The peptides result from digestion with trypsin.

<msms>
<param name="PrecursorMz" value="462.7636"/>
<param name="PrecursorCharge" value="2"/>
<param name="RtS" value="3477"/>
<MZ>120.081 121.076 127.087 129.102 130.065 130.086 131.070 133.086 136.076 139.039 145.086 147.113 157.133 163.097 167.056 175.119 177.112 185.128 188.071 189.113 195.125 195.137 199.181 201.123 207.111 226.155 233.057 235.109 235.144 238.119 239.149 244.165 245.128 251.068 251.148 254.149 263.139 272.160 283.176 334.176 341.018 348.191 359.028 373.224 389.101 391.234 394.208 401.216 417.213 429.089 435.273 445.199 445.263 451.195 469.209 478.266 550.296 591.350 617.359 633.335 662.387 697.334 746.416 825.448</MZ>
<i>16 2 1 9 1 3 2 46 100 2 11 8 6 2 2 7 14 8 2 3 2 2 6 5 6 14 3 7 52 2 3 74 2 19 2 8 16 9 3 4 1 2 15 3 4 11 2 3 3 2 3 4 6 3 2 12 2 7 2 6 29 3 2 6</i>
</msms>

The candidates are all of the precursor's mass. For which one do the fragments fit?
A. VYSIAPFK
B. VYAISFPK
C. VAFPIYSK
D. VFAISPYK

Answer: B (VYAISFPK). Matching b and y ions: 5 for A, 9 for B, 2 for C and 2 for D.

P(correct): 0.99
Fragment ions: 120.081 imm(F), 129.102 y1-H2O, 130.086 y1-NH3, 136.076 imm(Y), 147.113 y1, 157.133 internal AI-CO, 185.128 internal AI, 201.123 internal IS, 207.111 internal YA-CO, 226.155 y2-H2O, 235.109 internal YA, 235.144 a2, 244.165 y2, 245.128 b2-H2O, 254.149 internal AIS-H2O, 263.139 b2, 272.160 internal AIS, 334.176 b3, 348.191 internal YAI, 373.224 y3-H2O, 391.234 y3, 478.266 y4, 591.350 y5, 662.387 y6, 825.448 y7